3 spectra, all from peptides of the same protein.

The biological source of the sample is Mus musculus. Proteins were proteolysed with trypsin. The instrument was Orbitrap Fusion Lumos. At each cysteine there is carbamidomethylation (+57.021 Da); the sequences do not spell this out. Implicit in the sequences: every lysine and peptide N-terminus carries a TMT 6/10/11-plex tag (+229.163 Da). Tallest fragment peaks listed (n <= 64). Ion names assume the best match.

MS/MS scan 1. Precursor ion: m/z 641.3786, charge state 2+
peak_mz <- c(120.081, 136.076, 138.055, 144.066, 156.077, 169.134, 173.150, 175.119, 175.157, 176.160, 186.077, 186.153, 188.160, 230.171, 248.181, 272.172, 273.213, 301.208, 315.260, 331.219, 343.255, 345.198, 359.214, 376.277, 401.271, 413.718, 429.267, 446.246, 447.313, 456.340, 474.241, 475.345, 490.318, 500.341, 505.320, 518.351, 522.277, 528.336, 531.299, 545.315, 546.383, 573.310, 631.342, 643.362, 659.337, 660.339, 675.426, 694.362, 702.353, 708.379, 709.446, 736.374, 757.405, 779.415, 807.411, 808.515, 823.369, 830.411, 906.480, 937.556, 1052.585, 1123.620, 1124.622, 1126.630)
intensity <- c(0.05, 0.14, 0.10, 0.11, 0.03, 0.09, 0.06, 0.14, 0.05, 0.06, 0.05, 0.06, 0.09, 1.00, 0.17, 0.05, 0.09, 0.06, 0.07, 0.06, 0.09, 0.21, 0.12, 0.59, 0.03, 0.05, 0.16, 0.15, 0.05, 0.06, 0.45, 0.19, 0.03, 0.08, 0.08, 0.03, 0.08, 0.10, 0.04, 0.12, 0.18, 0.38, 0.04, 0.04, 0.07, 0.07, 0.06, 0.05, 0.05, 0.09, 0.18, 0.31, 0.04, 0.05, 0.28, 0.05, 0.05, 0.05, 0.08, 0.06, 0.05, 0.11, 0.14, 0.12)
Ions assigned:
376.277 → y1+
475.345 → y2+
546.383 → y3+
709.446 → y4+
808.515 → y5+
937.556 → y6+
345.198 → b1+
474.241 → b2+
573.310 → b3+
736.374 → b4+
807.411 → b5+
906.480 → b6+
446.246 → a2+
545.315 → a3+
708.379 → a4+
779.415 → a5+
136.076 → Imm-Y
230.171 → tag ion
Matches:
1. DEVYAVK [very strong]

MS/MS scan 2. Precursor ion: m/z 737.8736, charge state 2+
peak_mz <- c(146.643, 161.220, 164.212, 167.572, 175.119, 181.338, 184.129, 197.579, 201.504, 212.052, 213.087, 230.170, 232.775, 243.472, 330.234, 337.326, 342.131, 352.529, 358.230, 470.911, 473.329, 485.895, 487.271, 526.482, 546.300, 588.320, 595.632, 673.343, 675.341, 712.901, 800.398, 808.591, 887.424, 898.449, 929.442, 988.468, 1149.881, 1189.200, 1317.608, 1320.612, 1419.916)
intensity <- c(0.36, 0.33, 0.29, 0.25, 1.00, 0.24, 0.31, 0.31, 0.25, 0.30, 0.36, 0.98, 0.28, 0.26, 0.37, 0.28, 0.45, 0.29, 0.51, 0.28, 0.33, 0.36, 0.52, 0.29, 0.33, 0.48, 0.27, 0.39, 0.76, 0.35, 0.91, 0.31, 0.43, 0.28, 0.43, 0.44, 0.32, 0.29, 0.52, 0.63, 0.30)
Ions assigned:
175.119 → y1+
546.300 → y5+
675.341 → y6+
887.424 → y8+
988.468 → y9+
358.230 → b1+
487.271 → b2+
588.320 → b3+
800.398 → b5+
929.442 → b6+
330.234 → a1+
342.131 → internal PDE
230.170 → tag ion
Matches:
1. QETPDEVGSQR [very strong]

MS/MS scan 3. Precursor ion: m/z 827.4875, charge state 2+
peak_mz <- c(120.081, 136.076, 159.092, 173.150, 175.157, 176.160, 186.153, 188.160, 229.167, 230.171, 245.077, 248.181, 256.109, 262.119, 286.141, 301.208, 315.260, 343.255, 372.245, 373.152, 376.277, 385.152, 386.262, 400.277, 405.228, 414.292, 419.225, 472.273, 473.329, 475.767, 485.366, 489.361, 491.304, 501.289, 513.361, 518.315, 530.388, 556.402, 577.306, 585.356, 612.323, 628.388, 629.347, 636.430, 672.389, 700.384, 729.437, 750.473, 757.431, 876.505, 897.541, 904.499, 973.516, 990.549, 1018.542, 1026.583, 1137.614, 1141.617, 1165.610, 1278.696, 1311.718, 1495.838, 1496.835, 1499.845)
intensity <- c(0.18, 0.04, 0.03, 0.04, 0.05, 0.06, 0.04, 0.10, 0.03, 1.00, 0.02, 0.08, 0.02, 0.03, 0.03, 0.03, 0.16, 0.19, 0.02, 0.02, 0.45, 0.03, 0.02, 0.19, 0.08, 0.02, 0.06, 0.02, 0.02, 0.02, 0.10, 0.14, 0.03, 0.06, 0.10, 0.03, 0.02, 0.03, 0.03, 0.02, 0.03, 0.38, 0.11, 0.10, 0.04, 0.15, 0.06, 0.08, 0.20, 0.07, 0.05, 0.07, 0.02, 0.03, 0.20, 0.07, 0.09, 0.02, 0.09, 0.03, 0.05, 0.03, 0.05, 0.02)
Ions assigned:
376.277 → y1+
489.361 → y2+
636.430 → y3+
750.473 → y4+
897.541 → y5+
1026.583 → y6+
1141.617 → y7+
1311.718 → y9+
343.255 → b1+
400.277 → b2+
513.361 → b3+
628.388 → b4+
757.431 → b5+
904.499 → b6+
1018.542 → b7+
1165.610 → b8+
1278.696 → b9+
315.260 → a1+
485.366 → a3+
729.437 → a5+
876.505 → a6+
990.549 → a7+
1137.614 → a8+
245.077 → internal DE
262.119 → internal FN
286.141 → internal GLD
120.081 → Imm-F
230.171 → tag ion
Matches:
1. LGLDEFNFIK [very strong]

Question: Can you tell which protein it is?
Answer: Protein kinase C epsilon type (Prkce, P16054).

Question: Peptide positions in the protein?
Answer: QETPDEVGSQR (226-236), LGLDEFNFIK (403-412), DEVYAVK (431-437).

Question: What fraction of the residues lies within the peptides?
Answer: Coverage: 28 of 737 residues, 4%.